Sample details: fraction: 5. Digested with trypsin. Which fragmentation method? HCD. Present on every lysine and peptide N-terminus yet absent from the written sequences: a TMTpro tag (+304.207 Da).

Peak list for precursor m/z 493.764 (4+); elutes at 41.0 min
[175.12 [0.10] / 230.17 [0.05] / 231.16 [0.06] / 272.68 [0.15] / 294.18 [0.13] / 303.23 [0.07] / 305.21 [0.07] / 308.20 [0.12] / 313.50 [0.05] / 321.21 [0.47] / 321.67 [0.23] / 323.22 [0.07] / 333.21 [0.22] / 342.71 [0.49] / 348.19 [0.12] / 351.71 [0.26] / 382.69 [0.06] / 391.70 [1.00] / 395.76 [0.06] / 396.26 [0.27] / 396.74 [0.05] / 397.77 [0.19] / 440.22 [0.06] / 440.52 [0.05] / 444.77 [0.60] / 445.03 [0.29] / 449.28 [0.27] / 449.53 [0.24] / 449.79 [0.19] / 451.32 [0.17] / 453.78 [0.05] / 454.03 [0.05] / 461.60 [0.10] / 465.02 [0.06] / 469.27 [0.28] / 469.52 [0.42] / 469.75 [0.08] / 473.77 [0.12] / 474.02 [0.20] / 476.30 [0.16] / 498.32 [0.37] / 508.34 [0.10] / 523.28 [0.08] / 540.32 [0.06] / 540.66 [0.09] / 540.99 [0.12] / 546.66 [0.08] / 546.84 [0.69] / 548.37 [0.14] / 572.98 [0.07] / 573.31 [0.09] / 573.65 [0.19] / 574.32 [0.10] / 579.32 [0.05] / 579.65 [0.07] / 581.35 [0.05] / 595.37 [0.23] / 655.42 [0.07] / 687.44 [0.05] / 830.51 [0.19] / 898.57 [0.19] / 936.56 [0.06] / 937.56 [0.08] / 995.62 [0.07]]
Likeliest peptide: RT[Phospho]AS[Phospho]PPPPPKR 0.99
PTMs: phosphorylation on T2 and phosphorylation on S4
Formula: C69[13C]14H142N20[15N]4O26P2
Explained intensity: 37%
Measured neutral mass: 1971.027 Da
Fragment matches:
| m/z | ion |
|---|---|
| 175.12 | y1 |
| 231.16 | b1 2+ |
| 272.68 | b2-H3PO4 2+ |
| 305.21 | intact tag |
| 308.20 | b3-H3PO4 2+ |
| 321.67 | b2 2+ |
| 391.70 | b4-H3PO4 2+ |
| 440.22 | b5-H3PO4 2+ |
| 449.79 | y5 2+ |
| 469.27 | p-H3PO4 4+ |
| 469.52 | p-H3PO4 4+ iso1 |
| 498.32 | y6 2+ |
| 546.84 | y7 2+ |
| 581.35 | y8-H3PO4 2+ |
| 687.44 | y3-NH3 |
| 898.57 | y5 |
| 995.62 | y6 |